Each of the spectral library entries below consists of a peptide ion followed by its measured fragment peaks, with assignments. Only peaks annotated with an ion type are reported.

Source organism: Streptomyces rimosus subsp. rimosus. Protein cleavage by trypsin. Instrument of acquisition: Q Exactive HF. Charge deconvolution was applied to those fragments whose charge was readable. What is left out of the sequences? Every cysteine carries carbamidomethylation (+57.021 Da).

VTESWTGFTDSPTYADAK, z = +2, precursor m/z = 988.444
peak 1559.7131 14 <y14+>
peak 1355.6138 10 <y13-H2O+>
peak 1272.5789 100 <y12+>
peak 1254.5707 7 <y12-H2O+>
peak 1215.5458 10 <y11+>
peak 1068.4882 59 <y10+>
peak 967.4416 12 <y9+>
peak 852.4126 58 <y8+>
peak 765.3808 60 <y7+>
peak 585.2700 14 <b5-H2O+>
peak 567.2762 19 <y5+>
peak 417.1978 10 <b4+>
peak 404.2154 25 <y4+>
peak 399.1883 18 <b4-H2O+>
peak 350.1363 7 <int(YAD)>
peak 333.1777 18 <y3+>
peak 318.1300 13 <int(TES)>
peak 312.1562 20 <b3-H2O+>
peak 300.1200 9 <int(DSP)>
peak 218.1508 19 <y2+>
peak 201.1240 25 <b2+>
peak 183.1135 23 <b2-H2O+>
peak 173.1288 11 <a2+>
peak 159.0921 20 <imm(W)>
peak 147.1131 10 <y1+>
peak 136.0762 11 <imm(Y)>
Probability: 90%

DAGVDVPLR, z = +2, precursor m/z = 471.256
peak 755.4430 61 <y7+>
peak 599.3530 100 <y5+>
peak 484.3258 30 <y4+>
peak 385.2558 23 <y3+>
peak 288.2023 9 <y2+>
peak 271.1755 6 <y2-NH3+>
peak 244.0931 49 <b3+>
peak 211.1443 10 <int(PL)>
peak 187.0721 28 <b2+>
peak 183.1491 9 <int(PL-CO)>
peak 175.1194 33 <y1+>
Probability: 99%

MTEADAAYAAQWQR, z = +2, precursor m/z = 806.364
peak 1379.6464 17 <y12+>
peak 1250.5938 43 <y11+>
peak 1179.5580 59 <y10+>
peak 1064.5305 60 <y9+>
peak 993.4907 81 <y8+>
peak 922.4544 100 <y7+>
peak 759.3919 65 <y6+>
peak 688.3535 41 <y5+>
peak 617.3185 18 <y4+>
peak 601.2325 5 <b6-H2O+>
peak 548.2057 4 <b5+>
peak 530.1954 5 <b5-H2O+>
peak 489.2598 15 <y3+>
peak 472.2311 5 <y3-NH3+>
peak 433.1778 5 <b4+>
peak 417.1622 9 <int(TEAD)>
peak 415.1662 4 <b4-H2O+>
peak 362.1393 8 <b3+>
peak 344.1287 26 <b3-H2O+>
peak 329.1460 4 <int(ADAA)>
peak 316.1142 4 <int(EAD)>
peak 303.1781 9 <y2+>
peak 302.1354 12 <int(TEA)>
peak 298.1035 8 <int(EAD-H2O)>
peak 286.1511 4 <y2-NH3+>
peak 271.1411 8 <int(AAQ)>
peak 258.1082 13 <int(ADA)>
peak 233.0960 21 <b2+>
peak 231.0983 10 <int(TE)>
peak 215.0854 30 <b2-H2O+>
peak 213.0871 8 <int(TE-H2O)>
peak 205.1010 19 <a2+>
peak 203.1028 4 <int(TE-CO)>
peak 201.0869 4 <int(EA)>
peak 175.1195 35 <y1+>
peak 159.0916 7 <imm(W)>
peak 136.0762 8 <imm(Y)>
Probability: 99%